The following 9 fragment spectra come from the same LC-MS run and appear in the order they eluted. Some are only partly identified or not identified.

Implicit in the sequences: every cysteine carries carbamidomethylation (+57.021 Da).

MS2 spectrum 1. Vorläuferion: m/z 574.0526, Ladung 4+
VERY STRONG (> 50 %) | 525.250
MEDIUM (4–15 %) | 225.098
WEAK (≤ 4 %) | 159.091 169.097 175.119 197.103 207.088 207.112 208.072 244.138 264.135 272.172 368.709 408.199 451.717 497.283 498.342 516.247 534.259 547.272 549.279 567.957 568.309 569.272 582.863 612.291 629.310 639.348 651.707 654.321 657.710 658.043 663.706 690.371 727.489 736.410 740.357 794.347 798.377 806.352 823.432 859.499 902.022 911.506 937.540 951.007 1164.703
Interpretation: SHPASASAPRS[Phospho]PPAATTKPLLR - about even, 60% or SHPASAS[Phospho]APRSPPAATTKPLLR - less likely, 15% or SHPAS[Phospho]ASAPRSPPAATTKPLLR - less likely, 15%
The peaks do not settle the modification site.
Measured neutral mass: 2292.181 Da
Peaks accounted for for the leading candidate: 175.119 y1 | 197.103 a2 | 207.088 b2-H2O | 225.098 b2 | 498.342 y4 | 516.247 b11-H3PO4++ | 582.863 y11++ | 690.371 y20+++ | 727.489 y6 | 902.022 y18-H3PO4++ | 937.540 y19-H3PO4++ | 951.007 y18++ | 1164.703 y11

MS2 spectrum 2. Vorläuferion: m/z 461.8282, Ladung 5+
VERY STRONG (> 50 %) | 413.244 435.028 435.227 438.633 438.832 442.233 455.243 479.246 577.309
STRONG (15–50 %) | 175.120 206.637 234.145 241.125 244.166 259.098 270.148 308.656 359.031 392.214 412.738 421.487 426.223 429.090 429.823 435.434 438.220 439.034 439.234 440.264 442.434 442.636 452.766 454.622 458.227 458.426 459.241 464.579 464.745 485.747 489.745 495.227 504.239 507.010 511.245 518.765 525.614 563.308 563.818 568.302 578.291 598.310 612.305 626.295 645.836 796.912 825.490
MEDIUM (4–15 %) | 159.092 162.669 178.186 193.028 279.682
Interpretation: TRS[Phospho]LPDRTPFHTSLHSGTSK - about even, 55% or T[Phospho]RSLPDRTPFHTSLHSGTSK - less likely, 30% or TRSLPDRT[Phospho]PFHTSLHSGTSK - less likely, 5%
The peaks do not settle the modification site.
Measured neutral mass: 2304.105 Da
Peaks accounted for for the leading candidate: 159.092 y3-H2O++ | 234.145 y2 | 308.656 y6++ | 392.214 y4 | 439.234 int(HTSL) | 440.264 b4-H3PO4 | 442.233 precursor-H3PO4^5 | 442.434 precursor-H3PO4^5 iso1 | 442.636 precursor-H3PO4^5 iso2 | 458.227 precursor-H2O^5 | 458.426 precursor-NH3^5 | 459.241 y9++ | 479.246 y5 | 495.227 b8-H2O++ | 504.239 b8++ | 518.765 y10-H2O++ | 577.309 b10-H3PO4++ | 626.295 b10++ | 645.836 b11-H3PO4++

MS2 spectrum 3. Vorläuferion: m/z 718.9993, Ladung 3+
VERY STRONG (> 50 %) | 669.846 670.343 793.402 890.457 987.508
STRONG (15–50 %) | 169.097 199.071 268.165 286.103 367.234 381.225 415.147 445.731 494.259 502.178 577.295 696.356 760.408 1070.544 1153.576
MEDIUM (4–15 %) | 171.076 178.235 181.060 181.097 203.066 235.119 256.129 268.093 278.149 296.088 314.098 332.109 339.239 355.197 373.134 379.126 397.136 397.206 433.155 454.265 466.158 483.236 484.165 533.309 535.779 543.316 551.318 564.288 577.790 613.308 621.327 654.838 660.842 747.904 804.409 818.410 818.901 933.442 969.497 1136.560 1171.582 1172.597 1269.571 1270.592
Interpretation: [Acetyl]-SSDTSPAVVTT[Phospho]PPPPSMPHK - almost certain, 98%
Measured neutral mass: 2153.976 Da
Peaks accounted for: 169.097 int(PA) | 199.071 b2-H2O | 203.066 int(SD) | 235.119 int(PH) | 256.129 int(SPA) | 268.165 int(PAV) | 314.098 b3-H2O | 332.109 b3 | 355.197 int(SPAV) | 367.234 int(PAVV) | 381.225 y3 | 397.206 y7++ | 415.147 b4-H2O | 433.155 b4 | 445.731 y8++ | 494.259 y9++ | 502.178 b5-H2O | 535.779 y10-H3PO4++ | 696.356 y6 | 793.402 y7 | 818.410 y15++ | 890.457 y8 | 969.497 y9-H2O | 987.508 y9 | 1070.544 y10-H3PO4 | 1269.571 y11

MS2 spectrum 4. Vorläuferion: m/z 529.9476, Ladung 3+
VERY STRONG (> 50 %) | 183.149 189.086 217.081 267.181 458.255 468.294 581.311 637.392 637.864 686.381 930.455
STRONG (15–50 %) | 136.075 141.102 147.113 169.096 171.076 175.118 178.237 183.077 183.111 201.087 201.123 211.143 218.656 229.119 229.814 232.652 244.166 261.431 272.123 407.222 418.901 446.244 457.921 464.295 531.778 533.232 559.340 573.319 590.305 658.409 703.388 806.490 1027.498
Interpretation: SEPLVSGIRT[Phospho]PPVR - about even, 45% or SEPLVS[Phospho]GIRTPPVR - about even, 40%
The peaks do not settle the modification site.
Measured neutral mass: 1586.821 Da
Peaks accounted for for the leading candidate: 175.118 y1 | 189.086 a2 | 217.081 b2 | 457.921 y12+++ | 458.255 y12+++ iso1 | 468.294 y4 | 531.778 y9++ | 581.311 y10++ | 637.392 y12-H3PO4++ | 686.381 y12++

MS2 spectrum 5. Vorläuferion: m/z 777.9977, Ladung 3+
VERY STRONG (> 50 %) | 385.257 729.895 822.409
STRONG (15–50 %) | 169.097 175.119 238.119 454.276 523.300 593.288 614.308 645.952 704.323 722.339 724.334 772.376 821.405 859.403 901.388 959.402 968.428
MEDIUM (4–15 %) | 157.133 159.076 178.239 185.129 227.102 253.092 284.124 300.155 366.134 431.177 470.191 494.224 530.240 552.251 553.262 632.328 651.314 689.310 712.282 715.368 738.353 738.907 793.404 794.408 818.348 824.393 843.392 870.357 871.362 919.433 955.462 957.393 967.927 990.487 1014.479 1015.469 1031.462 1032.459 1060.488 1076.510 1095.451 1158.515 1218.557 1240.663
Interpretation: IADPEHDHTGFLT[Phospho]EY[Phospho]VATR - highly likely, 85% or IADPEHDHTGFLT[Phospho]EYVAT[Phospho]R - less likely, 5%
The peaks do not settle the modification site.
Measured neutral mass: 2330.971 Da
Peaks accounted for for the leading candidate: 157.133 a2 | 175.119 y1 | 185.129 b2 | 300.155 b3 | 689.310 y5 | 818.348 y6 | 901.388 y7-H3PO4 | 967.927 y16-H3PO4++ | 968.428 y16-H3PO4++ iso1 | 1014.479 y8-H3PO4 | 1218.557 y10-H3PO4

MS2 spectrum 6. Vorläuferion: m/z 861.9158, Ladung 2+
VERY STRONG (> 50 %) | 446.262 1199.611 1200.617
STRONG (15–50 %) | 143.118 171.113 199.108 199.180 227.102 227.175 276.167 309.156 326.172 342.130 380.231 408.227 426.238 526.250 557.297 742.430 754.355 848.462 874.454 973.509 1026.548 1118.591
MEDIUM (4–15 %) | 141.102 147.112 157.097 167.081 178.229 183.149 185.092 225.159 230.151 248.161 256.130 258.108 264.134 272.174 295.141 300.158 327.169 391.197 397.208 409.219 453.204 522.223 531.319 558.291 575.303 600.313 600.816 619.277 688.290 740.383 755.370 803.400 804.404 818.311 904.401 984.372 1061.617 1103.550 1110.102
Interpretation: GLSS[Phospho]VPEVAEVEPTTK - about even, 60% or GLS[Phospho]SVPEVAEVEPTTK - less likely, 35%
The peaks do not settle the modification site.
Measured neutral mass: 1721.817 Da
Peaks accounted for for the leading candidate: 143.118 a2 | 147.112 y1 | 171.113 b2 | 230.151 a3 | 248.161 y2 | 300.158 int(EVA) | 326.172 int(VPE) | 327.169 b4-H3PO4 | 397.208 int(PEVA) | 426.238 b5-H3PO4 | 446.262 y4 | 526.250 int(PEVAE) | 557.297 y5-H2O | 575.303 y5 | 600.313 y11++ | 600.816 y11++ iso1 | 803.400 y7 | 874.454 y8 | 973.509 y9 | 1199.611 y11 | 1200.617 y11 iso1

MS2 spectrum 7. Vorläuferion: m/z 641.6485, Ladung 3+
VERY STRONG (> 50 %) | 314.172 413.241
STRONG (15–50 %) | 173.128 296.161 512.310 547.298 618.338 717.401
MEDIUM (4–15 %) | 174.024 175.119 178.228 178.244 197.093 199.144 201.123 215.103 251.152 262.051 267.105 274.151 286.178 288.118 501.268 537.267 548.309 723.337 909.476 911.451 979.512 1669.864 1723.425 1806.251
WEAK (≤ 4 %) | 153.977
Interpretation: AASTLGS[Phospho]PLEAQVAPGFAR - more likely than not, 80%
Measured neutral mass: 1921.924 Da
Peaks accounted for: 175.119 y1 | 274.151 y5++ | 501.268 b6 | 547.298 y5 | 618.338 y6 | 717.401 y7 | 909.476 b10-H3PO4

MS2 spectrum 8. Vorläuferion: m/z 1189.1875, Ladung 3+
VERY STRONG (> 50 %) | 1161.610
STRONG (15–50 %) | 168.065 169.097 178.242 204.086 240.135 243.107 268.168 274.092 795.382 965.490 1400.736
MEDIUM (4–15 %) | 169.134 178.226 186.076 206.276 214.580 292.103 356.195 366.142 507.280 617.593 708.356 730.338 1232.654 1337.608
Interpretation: AGNLYDIS[Phospho]EDNS[Phospho]LQELDQPAAPVAVSSNASTTK - more likely than not, 65% or AGNLY[Phospho]DIS[Phospho]EDNSLQELDQPAAPVAVSSNASTTK - less likely, 15% or AGNLY[Phospho]DISEDNS[Phospho]LQELDQPAAPVAVSSNASTTK - less likely, 10%
The peaks do not settle the modification site.
Measured neutral mass: 3564.541 Da
Peaks accounted for for the leading candidate: 169.097 int(PA) | 240.135 int(PAA) | 243.107 b3 | 268.168 int(APV) | 356.195 b4 | 507.280 y5 | 708.356 y7 | 730.338 b7-NH3 | 795.382 y8 | 965.490 y10 | 1161.610 y12 | 1232.654 y13 | 1400.736 y15

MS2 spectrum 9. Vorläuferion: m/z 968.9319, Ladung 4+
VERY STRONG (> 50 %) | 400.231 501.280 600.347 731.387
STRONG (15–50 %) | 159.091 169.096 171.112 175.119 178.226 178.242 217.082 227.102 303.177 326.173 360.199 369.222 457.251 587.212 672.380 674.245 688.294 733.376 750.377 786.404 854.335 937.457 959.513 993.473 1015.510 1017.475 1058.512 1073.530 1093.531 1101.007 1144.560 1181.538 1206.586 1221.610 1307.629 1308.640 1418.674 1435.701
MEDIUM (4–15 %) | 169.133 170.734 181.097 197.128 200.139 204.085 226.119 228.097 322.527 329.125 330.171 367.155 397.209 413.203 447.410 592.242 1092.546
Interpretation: TDIPACEES[Phospho]PTPTLEEVCAWAQSFDNLMVTPAGR - more likely than not, 70% or TDIPACEESPT[Phospho]PTLEEVCAWAQSFDNLMVTPAGR - less likely, 15%
The peaks do not settle the modification site.
Measured neutral mass: 3871.698 Da
Peaks accounted for for the leading candidate: 159.091 immonium W | 169.096 int(PA) | 175.119 y1 | 217.082 b2 | 226.119 int(PAG) | 303.177 y3 | 326.173 int(DIP) | 397.209 int(DIPA) | 400.231 y4 | 501.280 y5 | 587.212 int(PACEE) | 600.347 y6 | 731.387 y7 | 1418.674 y13-NH3 | 1435.701 y13

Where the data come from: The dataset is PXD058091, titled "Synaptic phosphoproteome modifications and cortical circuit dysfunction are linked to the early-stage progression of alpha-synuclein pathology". The sample material stems from Mus musculus. The sample: strain: C57; material: sensorimotor cortex homogenate; treatment: alpha-synuclein preformed fibrils; time: 3 months post-injection; extract: phosphopeptide enrichment (PolyMAC). The digestion used trypsin. Data were collected with HCD fragmentation on Orbitrap Fusion Lumos.